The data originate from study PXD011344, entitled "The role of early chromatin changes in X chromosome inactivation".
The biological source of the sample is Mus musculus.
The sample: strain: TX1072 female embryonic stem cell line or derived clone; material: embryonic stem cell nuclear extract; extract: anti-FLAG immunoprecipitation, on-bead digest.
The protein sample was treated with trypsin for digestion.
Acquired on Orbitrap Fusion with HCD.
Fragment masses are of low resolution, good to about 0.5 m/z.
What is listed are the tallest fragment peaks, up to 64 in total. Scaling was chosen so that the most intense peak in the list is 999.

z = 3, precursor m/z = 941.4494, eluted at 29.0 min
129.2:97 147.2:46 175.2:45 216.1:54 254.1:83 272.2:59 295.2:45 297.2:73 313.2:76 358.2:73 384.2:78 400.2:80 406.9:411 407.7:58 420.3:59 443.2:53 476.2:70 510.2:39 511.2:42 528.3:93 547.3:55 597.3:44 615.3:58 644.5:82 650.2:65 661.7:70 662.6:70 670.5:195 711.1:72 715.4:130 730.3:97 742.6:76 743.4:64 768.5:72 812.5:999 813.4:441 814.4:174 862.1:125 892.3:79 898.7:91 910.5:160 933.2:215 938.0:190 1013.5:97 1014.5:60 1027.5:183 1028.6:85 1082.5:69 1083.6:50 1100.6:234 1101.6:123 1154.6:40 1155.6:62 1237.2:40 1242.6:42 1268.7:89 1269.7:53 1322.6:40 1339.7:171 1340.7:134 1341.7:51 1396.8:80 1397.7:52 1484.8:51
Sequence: AKDQPDGTSLSPAQSPSQSQPPAACTPR 0.99
Elemental formula: C116H188N36O44S; Monoisotopic mass: 2821.3301 Da; Error: -1.3 ppm; Matched intensity: 61%; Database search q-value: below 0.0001; Precursor neutral mass: 2821.326 Da; Order taken from the database: A1-Q4, P5-L10, P12-A13, S19-Q20, P22-A23, C25-T26
Assignments: y8 812.5, y8 2+ 406.9, b11 1100.6, b19-H2O 2+ 933.2, y13 2+ 670.5, y10 1027.5, y13 1339.7, y13 13C 1340.7, y7 715.4, y17 2+ 862.1, b11 13C 1101.6, b10 1013.5, b18 2+ 898.7, b13 1268.7, y10 13C 1028.6, y2-H2O 254.1, b14 1396.8, b15 2+ 742.6, b3-H2O 297.2, y7 2+ 358.2, y4 476.2, b11-H2O 1082.5, y11 1155.6, b10 13C 1014.5, y2 272.2, y5 547.3, b13 13C 1269.7, b4 443.2, b14 13C 1397.7, y1 175.2, y12 1242.6, y13-NH3 1322.6